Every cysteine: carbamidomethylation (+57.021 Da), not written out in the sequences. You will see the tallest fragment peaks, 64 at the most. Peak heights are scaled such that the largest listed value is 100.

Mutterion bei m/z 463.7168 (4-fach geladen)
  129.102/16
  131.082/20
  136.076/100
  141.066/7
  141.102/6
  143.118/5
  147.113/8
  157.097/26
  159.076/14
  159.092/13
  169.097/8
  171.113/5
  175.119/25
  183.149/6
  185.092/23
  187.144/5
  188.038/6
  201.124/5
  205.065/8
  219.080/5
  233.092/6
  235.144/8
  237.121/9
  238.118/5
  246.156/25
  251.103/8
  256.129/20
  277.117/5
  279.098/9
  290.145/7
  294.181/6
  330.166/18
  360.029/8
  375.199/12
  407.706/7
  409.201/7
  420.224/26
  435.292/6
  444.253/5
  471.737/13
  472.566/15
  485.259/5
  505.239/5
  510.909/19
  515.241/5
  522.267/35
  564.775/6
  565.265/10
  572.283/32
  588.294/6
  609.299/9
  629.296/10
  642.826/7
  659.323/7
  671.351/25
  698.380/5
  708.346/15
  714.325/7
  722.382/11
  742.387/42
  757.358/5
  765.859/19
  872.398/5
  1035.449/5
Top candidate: GTYDMVRPDGTHFEAR
Confidence: 99%
Modifications: none
Elemental formula: C79H118N24O26S
Calculated monoisotopic mass: 1850.8370 Da
Cleavages seen: 11 of 15
Taxon: Myxococcus xanthus
Measured neutral mass: 1850.838 Da
Order not shown by the fragments: G1-T2, V6-R7, P8-D9, G10-T11
Marked peaks: {"y1+": 175.119, "y2+": 246.156, "y3+": 375.199, "y4+": 522.267, "y5+": 659.323, "y5++": 330.166, "y7++": 409.201, "y9++": 515.241, "y11++": 642.826, "y12++": 708.346, "y12+++": 472.566, "y13++": 765.859, "y13+++": 510.909, "y14+++": 565.265, "b2+": 159.076, "b9+": 1035.449, "y4-NH3+": 505.239, "b2-H2O+": 141.066, "a2+": 131.082, "internal-YD-CO": 251.103, "internal-FE": 277.117, "internal-YD": 279.098, "Imm-Y": 136.076}

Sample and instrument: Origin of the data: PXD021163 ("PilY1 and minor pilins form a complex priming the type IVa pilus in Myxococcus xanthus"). This sample is of Myxococcus xanthus DK 1622 origin. Cells lysed in 2% SLS at 95 °C, reduced (TCEP), alkylated (iodoacetamide), acetone precipitated, trypsin digested, C18 desalted; nanoLC C18 120 min gradient on Q Exactive Plus, data-dependent MS/MS, label-free quantification (iBAQ). Conditions of this sample: strain: DK1622 derivative. Proteolysis: trypsin.